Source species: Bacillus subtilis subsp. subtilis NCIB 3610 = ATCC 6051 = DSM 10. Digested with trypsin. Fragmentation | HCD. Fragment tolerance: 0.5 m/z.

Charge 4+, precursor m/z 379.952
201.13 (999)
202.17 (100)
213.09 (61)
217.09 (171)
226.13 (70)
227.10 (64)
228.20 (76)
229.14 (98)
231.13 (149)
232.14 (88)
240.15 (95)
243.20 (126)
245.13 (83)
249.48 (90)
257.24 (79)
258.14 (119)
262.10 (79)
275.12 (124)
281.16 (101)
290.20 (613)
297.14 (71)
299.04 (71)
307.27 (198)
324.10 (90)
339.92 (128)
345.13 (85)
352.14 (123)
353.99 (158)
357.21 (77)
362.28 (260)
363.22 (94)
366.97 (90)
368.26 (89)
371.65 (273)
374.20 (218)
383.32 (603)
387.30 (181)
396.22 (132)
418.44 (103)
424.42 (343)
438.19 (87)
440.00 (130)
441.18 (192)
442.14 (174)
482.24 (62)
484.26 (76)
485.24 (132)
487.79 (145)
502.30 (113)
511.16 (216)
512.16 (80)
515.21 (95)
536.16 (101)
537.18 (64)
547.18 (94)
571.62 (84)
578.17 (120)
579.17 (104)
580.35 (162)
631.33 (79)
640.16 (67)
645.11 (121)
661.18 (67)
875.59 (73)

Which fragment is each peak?
a2 201.13; b2 229.14; y2-H2O 257.24; y2-NH3 258.14; y2 275.12; y3-NH3 357.21; y3 374.20; y11-H2O+++ 424.42; y7++ 438.19; y4-H2O 484.26; y8++ 487.79; y4 502.30; y10++ 580.35; y5 631.33; y11++ 645.11; y7 875.59

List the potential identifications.
DLEGKVDEEQVKK
Probability correct: 0.99

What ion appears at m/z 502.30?
The ion at m/z 502.30 is y4, corresponding to the last 4 residues (QVKK), charge 1+.

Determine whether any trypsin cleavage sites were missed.
2 left uncut: after K5 and K12.

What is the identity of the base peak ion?
mz=201.13; ion=a2; description=the first 2 residues (DL), charge 1+, minus CO

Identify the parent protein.
Chaperone protein DnaK (dnaK, P17820), residues 522 to 534.